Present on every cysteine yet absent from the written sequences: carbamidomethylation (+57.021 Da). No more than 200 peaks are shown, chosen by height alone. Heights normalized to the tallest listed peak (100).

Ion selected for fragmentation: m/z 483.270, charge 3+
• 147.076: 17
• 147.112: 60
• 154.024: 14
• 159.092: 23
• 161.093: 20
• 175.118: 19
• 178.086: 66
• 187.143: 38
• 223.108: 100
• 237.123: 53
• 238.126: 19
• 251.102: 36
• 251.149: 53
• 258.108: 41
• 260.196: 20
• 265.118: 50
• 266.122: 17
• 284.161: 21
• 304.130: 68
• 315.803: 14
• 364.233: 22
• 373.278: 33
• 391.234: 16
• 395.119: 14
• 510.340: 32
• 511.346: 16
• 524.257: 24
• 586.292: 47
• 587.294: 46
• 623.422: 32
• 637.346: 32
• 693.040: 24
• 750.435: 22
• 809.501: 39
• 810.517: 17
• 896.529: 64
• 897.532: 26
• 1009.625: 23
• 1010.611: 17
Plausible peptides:
1. YSSTLSWIHLLK (confident, 99%)
PTMs: none
Theoretical neutral mass: 1446.7871 Da
Intensity explained: 49%
Source protein: TBC1 domain family member 23 (TBC1D23, A0AAA9SG84)
Location: 187-198
Organism: Bos taurus
Labelled peaks: 147.11 y1 | 260.20 y2 | 373.28 y3 | 187.14 y3^2+ | 510.34 y4 | 623.42 y5 | 809.50 y6 | 896.53 y7 | 1009.63 y8 | 251.10 b2 | 223.11 a2 | 251.15 internal-IH | 364.23 internal-IHL | 524.26 internal-SWIH | 159.09 imm. W | 511.35 y4 13C | 897.53 y7 13C

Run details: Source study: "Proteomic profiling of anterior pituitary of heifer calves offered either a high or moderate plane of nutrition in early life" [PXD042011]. Organism(s): Bos taurus. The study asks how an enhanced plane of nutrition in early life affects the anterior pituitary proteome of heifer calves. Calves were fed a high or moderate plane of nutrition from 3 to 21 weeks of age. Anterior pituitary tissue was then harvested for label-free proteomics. Experimental condition: material: anterior pituitary; time: 21 weeks of age. Digestion was done with trypsin. Acquisition: HCD on Q Exactive HF.